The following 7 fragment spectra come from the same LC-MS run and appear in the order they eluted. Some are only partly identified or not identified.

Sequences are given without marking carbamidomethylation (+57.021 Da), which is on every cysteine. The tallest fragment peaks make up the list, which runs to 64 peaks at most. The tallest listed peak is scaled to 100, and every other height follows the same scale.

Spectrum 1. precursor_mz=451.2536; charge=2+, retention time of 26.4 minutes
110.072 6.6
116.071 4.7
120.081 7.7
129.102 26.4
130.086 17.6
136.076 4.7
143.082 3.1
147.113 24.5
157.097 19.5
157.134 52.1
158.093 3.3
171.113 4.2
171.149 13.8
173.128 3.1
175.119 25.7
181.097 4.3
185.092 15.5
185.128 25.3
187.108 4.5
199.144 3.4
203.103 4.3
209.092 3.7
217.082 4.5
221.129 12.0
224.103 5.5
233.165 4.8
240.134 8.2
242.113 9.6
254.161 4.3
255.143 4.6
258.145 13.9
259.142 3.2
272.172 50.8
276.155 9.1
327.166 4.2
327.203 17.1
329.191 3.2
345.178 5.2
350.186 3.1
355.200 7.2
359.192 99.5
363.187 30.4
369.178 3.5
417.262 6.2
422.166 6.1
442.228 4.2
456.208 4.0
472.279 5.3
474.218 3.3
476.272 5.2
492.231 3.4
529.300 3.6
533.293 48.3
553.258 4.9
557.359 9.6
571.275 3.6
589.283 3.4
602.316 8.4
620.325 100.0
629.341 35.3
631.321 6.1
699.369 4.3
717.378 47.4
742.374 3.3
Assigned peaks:
147.113,y1
276.155,y2
363.187,y3
476.272,y4
533.293,y5
620.325,y6
717.378,y7
359.192,y7²⁺
185.128,b2
129.102,y1-H2O
130.086,y1-NH3
258.145,y2-H2O
345.178,y3-H2O
602.316,y6-H2O
699.369,y7-H2O
350.186,y7-H2O²⁺
157.134,a2
157.097,internal-PS-CO
171.113,internal-GI
185.092,internal-PS
217.082,internal-SE
224.103,internal-PSG-H2O
242.113,internal-PSG
355.200,internal-PSGI
442.228,internal-PSGIS
571.275,internal-PSGISE
Sequences that fit:
- LAPSGISEK, probability 99%

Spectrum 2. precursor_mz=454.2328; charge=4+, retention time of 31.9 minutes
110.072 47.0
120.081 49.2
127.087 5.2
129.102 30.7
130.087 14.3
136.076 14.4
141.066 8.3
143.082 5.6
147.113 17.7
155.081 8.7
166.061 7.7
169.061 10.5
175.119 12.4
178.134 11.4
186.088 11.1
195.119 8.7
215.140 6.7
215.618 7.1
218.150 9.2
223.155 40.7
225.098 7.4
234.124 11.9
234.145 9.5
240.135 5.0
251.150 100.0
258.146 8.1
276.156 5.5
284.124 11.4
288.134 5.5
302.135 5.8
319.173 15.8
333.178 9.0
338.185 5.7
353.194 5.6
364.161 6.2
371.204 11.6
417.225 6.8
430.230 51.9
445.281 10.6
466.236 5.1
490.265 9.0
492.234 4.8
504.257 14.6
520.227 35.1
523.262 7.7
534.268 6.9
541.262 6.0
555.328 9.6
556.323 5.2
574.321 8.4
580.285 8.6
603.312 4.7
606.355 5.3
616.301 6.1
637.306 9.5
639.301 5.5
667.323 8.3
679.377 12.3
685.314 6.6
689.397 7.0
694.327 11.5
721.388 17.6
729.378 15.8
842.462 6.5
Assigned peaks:
147.113,y1
276.156,y2
333.178,y3
430.230,y4
215.618,y4²⁺
729.378,y7
842.462,y8
490.265,y9²⁺
603.312,y11²⁺
251.150,b2
129.102,y1-H2O
130.087,y1-NH3
258.146,y2-H2O
541.262,y5-H2O
417.225,b4-H2O
504.257,b5-H2O
534.268,b10-H2O²⁺
223.155,a2
127.087,internal-PG-CO
155.081,internal-PG
284.124,internal-EPG
364.161,internal-PEH
110.072,immonium H
Sequences that fit:
- HLPSSSPEHLGLEPGEK, probability 99%

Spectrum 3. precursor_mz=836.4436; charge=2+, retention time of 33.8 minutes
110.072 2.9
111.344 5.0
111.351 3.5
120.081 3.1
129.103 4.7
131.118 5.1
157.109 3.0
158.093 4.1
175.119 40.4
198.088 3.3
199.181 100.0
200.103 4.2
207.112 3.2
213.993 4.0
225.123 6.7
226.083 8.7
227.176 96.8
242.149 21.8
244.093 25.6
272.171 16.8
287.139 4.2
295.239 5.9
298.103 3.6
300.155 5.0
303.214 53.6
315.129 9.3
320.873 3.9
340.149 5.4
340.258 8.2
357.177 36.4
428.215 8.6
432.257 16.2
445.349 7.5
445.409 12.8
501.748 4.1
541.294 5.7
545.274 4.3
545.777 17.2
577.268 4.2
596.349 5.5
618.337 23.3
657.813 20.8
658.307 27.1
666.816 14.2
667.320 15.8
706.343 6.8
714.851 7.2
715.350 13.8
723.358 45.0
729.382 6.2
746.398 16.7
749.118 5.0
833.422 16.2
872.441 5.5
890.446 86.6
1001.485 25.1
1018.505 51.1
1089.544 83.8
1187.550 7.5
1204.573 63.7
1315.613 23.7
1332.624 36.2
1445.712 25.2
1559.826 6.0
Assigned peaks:
175.119,y1
303.214,y2
432.257,y3
618.337,y4
746.398,y5
833.422,y6
890.446,y7
1018.505,y8
1089.544,y9
545.274,y9²⁺
1204.573,y10
1332.624,y11
666.816,y11²⁺
1445.712,y12
723.358,y12²⁺
227.176,b2
340.258,b3
157.109,y1-H2O
158.093,y1-NH3
872.441,y7-H2O
1001.485,y8-NH3
1187.550,y10-NH3
1315.613,y11-NH3
657.813,y11-H2O²⁺
658.307,y11-NH3²⁺
714.851,y12-NH3²⁺
199.181,a2
200.103,internal-AQ
242.149,internal-IQ
244.093,internal-QD
315.129,internal-QDA
357.177,internal-IQD
428.215,internal-IQDA
667.320,y11²⁺ iso1
Sequences that fit:
- IIIQDAQGSQWEKR, probability 99%

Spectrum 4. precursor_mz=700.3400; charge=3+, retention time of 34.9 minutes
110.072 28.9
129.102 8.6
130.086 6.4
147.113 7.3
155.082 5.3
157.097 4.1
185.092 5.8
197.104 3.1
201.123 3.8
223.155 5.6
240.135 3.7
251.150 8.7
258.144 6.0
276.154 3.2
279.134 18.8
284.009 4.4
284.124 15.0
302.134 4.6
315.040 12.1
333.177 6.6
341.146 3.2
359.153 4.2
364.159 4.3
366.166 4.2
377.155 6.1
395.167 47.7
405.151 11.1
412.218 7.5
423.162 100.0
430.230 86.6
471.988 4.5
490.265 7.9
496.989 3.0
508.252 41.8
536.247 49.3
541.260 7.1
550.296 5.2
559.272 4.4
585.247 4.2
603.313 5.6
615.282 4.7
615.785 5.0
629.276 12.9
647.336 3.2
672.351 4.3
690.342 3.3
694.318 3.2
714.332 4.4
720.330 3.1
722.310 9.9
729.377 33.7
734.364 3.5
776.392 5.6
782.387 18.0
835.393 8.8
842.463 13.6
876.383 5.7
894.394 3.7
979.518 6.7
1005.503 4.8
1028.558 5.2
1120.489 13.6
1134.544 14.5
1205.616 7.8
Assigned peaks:
147.113,y1
276.154,y2
333.177,y3
430.230,y4
559.272,y5
672.351,y6
729.377,y7
842.463,y8
979.518,y9
490.265,y9²⁺
1205.616,y11
603.313,y11²⁺
690.342,y13²⁺
782.387,y15²⁺
423.162,b4
536.247,b5
720.330,b7
894.394,b9
1120.489,b11
629.276,b12²⁺
714.332,b14²⁺
835.393,b16²⁺
129.102,y1-H2O
130.086,y1-NH3
258.144,y2-H2O
412.218,y4-H2O
541.260,y5-H2O
405.151,b4-H2O
876.383,b9-H2O
395.167,a4
508.252,a5
155.082,internal-PG
157.097,internal-PS-CO
185.092,internal-PS
223.155,internal-HL-CO
251.150,internal-HL
284.124,internal-EPG
364.159,internal-PEH
585.247,internal-PSSSPE
110.072,immonium H
Sequences that fit:
- [Gln->pyro-Glu]-QSSHLPSSSPEHLGLEPGEK, probability 99%

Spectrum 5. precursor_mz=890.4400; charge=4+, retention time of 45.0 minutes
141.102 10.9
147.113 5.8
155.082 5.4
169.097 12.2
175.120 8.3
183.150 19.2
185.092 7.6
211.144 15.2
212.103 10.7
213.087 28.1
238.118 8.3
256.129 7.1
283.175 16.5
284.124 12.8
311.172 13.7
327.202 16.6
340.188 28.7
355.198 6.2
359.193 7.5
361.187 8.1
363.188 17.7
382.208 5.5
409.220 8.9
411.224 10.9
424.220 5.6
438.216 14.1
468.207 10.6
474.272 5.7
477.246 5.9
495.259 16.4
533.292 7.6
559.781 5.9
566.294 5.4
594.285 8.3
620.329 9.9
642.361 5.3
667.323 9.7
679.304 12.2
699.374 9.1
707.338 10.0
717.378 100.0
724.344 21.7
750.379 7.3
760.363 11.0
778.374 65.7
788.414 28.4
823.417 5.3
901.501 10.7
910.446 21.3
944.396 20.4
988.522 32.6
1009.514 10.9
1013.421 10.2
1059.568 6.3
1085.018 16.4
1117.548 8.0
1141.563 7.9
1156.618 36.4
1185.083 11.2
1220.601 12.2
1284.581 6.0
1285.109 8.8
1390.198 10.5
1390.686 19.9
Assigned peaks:
620.329,y7
717.378,y8
788.414,y9
988.522,y11
1059.568,y12
1085.018,y23²⁺
1141.563,y24²⁺
1185.083,y25²⁺
1220.601,y26²⁺
1390.686,b13
699.374,y16-NH3²⁺
Sequences that fit:
- M[Oxidation]VSMKPPGFQASLARDGHMSGLGKAEAAPPGPGVPP, probability 30%
- MVSM[Oxidation]KPPGFQASLARDGHMSGLGKAEAAPPGPGVPP, probability 25%
- something else, probability 45%

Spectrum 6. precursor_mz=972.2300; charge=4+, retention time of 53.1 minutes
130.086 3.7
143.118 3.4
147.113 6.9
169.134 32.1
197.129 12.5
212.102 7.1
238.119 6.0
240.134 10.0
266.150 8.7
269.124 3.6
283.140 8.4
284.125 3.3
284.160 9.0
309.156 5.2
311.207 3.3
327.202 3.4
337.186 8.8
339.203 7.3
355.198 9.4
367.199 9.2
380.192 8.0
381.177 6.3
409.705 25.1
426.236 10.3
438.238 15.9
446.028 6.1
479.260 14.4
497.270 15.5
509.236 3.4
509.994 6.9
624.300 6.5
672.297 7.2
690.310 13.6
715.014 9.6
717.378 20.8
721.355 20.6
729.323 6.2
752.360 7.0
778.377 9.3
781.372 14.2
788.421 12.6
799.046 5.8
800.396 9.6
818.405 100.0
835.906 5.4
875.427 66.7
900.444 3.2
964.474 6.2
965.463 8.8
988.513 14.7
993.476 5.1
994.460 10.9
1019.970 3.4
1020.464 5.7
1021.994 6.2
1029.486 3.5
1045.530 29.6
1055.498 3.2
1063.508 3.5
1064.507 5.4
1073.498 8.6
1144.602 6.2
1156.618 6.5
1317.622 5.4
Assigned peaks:
147.113,y1
367.199,y3
438.238,y4
624.300,y6
721.355,y7
818.405,y8
409.705,y8²⁺
875.427,y9
988.513,y10
1045.530,y11
1144.602,y12
240.134,b3
339.203,b4
426.236,b5
497.270,b6
1064.507,b21²⁺
130.086,y1-NH3
800.396,y8-H2O
479.260,b6-H2O
1055.498,b21-H2O²⁺
311.207,a4
169.134,internal-PV-CO
197.129,internal-PV
266.150,internal-PVS-H2O
284.125,internal-PGE
284.160,internal-PVS
309.156,internal-GPPG
327.202,internal-AVVG
355.198,internal-APVS
381.177,internal-PPGE
509.236,internal-PPGEAG
Sequences that fit:
- AAPVSAPTSGYQ[Deamidated]EFVHAVEQGGTQASAVVGLGPPGEAGYK, probability 35%
- AAPVSAPTSGYQEFVHAVEQ[Deamidated]GGTQASAVVGLGPPGEAGYK, probability 30%
- AAPVSAPTSGYQEFVHAVEQGGTQASAVVGLGPPGEAGYK as its M+1 isotope, probability 10%
- AAPVSAPTSGYQEFVHAVEQGGTQ[Deamidated]ASAVVGLGPPGEAGYK, probability 10%

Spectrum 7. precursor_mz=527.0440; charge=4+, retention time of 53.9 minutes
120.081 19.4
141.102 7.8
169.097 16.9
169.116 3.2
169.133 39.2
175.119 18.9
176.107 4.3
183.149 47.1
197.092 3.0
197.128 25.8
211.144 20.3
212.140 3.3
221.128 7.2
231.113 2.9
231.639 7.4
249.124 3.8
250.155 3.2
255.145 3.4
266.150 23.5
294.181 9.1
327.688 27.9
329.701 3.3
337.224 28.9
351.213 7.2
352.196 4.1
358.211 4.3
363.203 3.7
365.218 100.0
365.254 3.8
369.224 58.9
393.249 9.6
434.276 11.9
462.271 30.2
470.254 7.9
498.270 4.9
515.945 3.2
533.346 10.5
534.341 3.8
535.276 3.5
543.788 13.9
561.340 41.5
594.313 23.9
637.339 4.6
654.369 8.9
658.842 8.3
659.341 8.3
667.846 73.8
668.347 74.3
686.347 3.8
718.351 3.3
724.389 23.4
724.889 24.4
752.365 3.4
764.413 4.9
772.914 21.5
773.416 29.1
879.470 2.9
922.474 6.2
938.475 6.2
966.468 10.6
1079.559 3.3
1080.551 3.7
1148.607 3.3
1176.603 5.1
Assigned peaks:
175.119,y1
369.224,y3
498.270,y4
654.369,y5
327.688,y5²⁺
470.254,y8²⁺
543.788,y9²⁺
594.313,y10²⁺
667.846,y11²⁺
724.389,y12²⁺
772.914,y13²⁺
169.097,b2
266.150,b3
365.218,b4
462.271,b5
561.340,b6
255.145,y2-NH3
351.213,y3-H2O
352.196,y3-NH3
637.339,y5-NH3
752.365,y6-NH3
922.474,y8-NH3
535.276,y9-NH3²⁺
658.842,y11-H2O²⁺
141.102,a2
337.224,a4
434.276,a5
533.346,a6
169.133,internal-PV-CO
183.149,internal-PL-CO
197.128,internal-PV
211.144,internal-PL
221.128,internal-FT-CO
231.113,internal-FT-H2O
249.124,internal-FT
294.181,internal-PVP
358.211,internal-PLF
393.249,internal-PVPV
120.081,immonium F
659.341,y11-H2O²⁺ iso1
668.347,y11²⁺ iso1
724.889,y12²⁺ iso1
773.416,y13²⁺ iso1
Sequences that fit:
- PAPVPVPLFTFGLDREPPR, probability 99%

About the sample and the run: The sample material stems from Homo sapiens. The peptide ions were fragmented by HCD.